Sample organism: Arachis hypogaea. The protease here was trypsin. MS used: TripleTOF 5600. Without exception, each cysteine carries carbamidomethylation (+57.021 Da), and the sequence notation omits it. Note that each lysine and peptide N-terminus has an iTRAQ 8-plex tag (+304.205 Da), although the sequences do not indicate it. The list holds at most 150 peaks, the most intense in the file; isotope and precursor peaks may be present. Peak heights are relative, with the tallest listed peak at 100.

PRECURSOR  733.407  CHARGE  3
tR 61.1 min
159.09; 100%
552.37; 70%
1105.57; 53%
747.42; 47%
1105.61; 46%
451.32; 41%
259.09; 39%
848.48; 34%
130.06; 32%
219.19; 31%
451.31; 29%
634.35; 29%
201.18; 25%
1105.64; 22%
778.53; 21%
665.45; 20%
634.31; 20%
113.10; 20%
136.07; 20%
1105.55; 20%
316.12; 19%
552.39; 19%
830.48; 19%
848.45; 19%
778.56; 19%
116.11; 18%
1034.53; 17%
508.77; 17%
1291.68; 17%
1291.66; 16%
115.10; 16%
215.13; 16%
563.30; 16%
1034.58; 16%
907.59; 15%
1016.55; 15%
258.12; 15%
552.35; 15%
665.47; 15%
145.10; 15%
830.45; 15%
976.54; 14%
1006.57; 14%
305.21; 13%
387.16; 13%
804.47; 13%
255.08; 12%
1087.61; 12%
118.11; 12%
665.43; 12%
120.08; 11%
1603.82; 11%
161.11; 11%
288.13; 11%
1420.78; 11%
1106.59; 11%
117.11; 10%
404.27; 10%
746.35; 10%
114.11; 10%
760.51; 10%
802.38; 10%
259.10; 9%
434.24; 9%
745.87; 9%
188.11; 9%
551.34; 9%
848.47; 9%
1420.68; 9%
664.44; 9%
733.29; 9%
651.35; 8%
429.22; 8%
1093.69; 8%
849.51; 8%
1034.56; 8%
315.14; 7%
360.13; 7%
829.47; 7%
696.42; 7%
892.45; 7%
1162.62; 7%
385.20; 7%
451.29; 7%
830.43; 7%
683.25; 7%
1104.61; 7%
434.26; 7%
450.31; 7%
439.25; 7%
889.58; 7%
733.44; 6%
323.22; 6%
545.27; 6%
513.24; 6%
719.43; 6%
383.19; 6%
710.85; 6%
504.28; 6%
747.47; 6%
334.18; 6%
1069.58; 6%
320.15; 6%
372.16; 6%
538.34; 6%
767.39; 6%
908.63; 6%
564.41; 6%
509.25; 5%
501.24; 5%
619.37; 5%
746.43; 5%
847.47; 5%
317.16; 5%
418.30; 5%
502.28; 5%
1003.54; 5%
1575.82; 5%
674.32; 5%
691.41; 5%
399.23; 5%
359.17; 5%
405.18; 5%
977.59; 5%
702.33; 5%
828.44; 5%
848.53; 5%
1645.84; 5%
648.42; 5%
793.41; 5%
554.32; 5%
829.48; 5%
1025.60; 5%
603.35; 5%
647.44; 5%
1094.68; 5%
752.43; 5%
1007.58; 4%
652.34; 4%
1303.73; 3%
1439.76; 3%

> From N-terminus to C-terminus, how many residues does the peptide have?
Length: 13 residues.

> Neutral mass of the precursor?
2197.199 Da, the result of (m/z minus 1.00728) times 3.

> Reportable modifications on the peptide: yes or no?
No, nothing to report.

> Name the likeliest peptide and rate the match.
EEAITWAWELLTK
Posterior probability: 0.99

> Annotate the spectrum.
113.10 [reporter ion] | 114.11 [reporter ion] | 115.10 [reporter ion] | 116.11 [reporter ion] | 117.11 [reporter ion] | 118.11 [reporter ion] | 359.17 [TWA internal] | 434.26 [b1] | 451.32 [y1] | 538.34 [y6-H2O++] | 552.37 [y2] | 563.30 [b2] | 634.35 [b3] | 647.44 [y3-H2O] | 648.42 [y3-NH3] | 665.45 [y3] | 719.43 [a4] | 747.42 [b4] | 760.51 [y4-H2O] | 778.53 [y4] | 830.45 [b5-H2O] | 848.47 [b5] | 889.58 [y5-H2O] | 907.59 [y5] | 1016.55 [b6-H2O] | 1034.56 [b6] | 1105.57 [b7] | 1291.66 [b8] | 1420.68 [b9]

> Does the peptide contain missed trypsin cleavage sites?
It has none.

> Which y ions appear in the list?
y1, y2, y3, y4 and y5.

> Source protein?
Alanine--tRNA ligase (Ahy_B03g067845, A0A445A7V3), residues 170 to 182 (other genes whose proteins hold it: 1).